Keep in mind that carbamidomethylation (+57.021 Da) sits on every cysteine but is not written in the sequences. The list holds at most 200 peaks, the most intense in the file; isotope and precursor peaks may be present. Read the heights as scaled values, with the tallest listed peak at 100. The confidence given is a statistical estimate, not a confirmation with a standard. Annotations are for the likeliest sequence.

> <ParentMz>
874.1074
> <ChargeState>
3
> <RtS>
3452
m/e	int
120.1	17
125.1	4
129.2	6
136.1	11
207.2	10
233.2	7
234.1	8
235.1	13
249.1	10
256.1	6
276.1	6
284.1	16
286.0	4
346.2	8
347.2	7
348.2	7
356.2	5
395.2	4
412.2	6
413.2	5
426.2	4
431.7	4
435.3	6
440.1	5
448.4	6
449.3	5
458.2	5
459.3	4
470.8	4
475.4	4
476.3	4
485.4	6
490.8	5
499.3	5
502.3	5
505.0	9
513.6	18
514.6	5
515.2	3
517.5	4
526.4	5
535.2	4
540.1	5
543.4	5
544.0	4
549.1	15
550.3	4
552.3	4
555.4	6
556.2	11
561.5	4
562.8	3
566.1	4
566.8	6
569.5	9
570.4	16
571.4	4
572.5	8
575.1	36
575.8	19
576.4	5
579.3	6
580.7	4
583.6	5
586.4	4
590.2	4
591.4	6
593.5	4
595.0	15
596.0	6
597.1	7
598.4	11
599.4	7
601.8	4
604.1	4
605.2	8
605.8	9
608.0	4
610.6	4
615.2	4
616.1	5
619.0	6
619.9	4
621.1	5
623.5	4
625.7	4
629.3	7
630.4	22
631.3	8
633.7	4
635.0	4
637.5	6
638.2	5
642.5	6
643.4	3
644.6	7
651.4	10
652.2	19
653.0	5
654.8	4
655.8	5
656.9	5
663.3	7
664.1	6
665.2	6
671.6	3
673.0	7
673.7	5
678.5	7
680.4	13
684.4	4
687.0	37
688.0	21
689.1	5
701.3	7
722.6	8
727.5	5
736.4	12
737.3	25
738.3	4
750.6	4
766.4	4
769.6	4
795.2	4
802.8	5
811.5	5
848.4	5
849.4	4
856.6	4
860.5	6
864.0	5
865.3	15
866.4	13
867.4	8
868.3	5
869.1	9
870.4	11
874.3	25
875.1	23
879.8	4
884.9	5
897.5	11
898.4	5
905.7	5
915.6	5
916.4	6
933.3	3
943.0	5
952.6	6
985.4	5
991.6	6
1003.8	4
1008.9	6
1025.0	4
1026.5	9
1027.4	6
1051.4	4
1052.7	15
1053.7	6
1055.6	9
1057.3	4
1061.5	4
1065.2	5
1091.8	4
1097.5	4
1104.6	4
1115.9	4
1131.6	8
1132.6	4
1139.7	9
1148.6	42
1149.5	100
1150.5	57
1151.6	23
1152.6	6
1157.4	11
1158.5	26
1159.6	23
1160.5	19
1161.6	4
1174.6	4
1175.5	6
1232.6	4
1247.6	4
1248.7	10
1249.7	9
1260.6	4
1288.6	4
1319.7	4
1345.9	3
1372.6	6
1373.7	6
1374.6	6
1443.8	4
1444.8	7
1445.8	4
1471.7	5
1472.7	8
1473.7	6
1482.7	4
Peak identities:
imm F	120.1
imm Y	136.1
y2	234.1
b3	356.2
b8²⁺	513.6
b9²⁺	570.4
y10²⁺	575.1
y5	579.3
y6	680.4
b11²⁺	687.0
y7	737.3
y7 iso1	738.3
y8	865.3
b7	897.5
b7 iso1	898.4
b8	1026.5
b8 iso1	1027.4
y9	1051.4
b9	1139.7
y10	1148.6
y11	1247.6
b11	1373.7
b11 iso1	1374.6
b12	1472.7
b12 iso1	1473.7
Proposed peptide: RKAFCSFQ[Deamidated]IYAVPWQGTMTLSK
Confidence in the match: 0.55
Other contenders: RKAFCSFQIYAVPWQ[Deamidated]GTMTLSK, probability 0.40
Precursor neutral mass: 2619.300 Da

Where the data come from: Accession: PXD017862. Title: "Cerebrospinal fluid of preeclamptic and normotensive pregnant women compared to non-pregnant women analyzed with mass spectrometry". The biological source of the sample is Homo sapiens. Digestion protease: trypsin. Instrument: Orbitrap Fusion Lumos; fragmentation: HCD. MS2 resolution: low (0.5 m/z tolerance).